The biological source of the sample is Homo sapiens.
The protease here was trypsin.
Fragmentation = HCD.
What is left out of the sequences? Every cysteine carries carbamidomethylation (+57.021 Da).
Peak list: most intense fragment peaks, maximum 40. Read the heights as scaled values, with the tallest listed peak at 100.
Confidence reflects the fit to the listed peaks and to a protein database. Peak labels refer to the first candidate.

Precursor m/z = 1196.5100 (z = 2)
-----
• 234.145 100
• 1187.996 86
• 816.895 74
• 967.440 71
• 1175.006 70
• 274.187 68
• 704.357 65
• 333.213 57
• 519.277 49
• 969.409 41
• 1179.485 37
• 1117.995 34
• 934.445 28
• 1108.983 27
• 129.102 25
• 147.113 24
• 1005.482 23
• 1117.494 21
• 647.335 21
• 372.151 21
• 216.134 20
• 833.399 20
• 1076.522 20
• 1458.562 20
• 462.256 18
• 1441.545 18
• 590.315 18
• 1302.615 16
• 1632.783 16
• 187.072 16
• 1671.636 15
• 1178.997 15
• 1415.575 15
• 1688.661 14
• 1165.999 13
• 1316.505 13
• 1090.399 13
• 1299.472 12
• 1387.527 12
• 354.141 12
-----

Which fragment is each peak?
y_1 +K (147.113) | y_2 +S (234.145) | y_3 +V (333.213) | y_4 +E (462.256) | y_5 +G (519.277) | y_6 +A (590.315) | y_7 +G (647.335) | y_8 +G (704.357) | y_9 +E (833.399) | y_10 +T (934.445) | y_11 +A (1005.482) | y_12 +A (1076.522) | y_14 +PE (1302.615) | y_17 +SRS (1632.783) | y_17(2+) (816.895) | y_20(2+) +GED (967.440) | y_23(2+) +QGD (1117.494) | b_10 (1090.399) | b_12 +PE (1316.505) | b_13 +A (1387.527) | b_14 +A (1458.562) | b_16 +TE (1688.661) | y_1-H2O (129.102) | y_2-H2O (216.134) | y_23-NH3(2+) (1108.983) | b_12-NH3 (1299.472) | b_14-NH3 (1441.545) | b_16-NH3 (1671.636) | precursor-NH3(2+) (1187.996) | internal GE (187.072) | y_23(2+) isotope (1117.995)

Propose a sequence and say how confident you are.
{"[Carbamyl]-DQGDGEDSRSPEAATEGGAGEVSK": "high"}

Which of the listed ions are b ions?
b10, b12, b13, b14 and b16.

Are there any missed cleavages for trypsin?
1 (after R9).

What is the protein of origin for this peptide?
Rho GTPase-activating protein 30 (ARHGAP30, Q7Z6I6), residues 813 to 836.

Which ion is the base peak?
m/z 234.145 is labelled y_2, which refers to the last 2 residues (SK), charge 1+.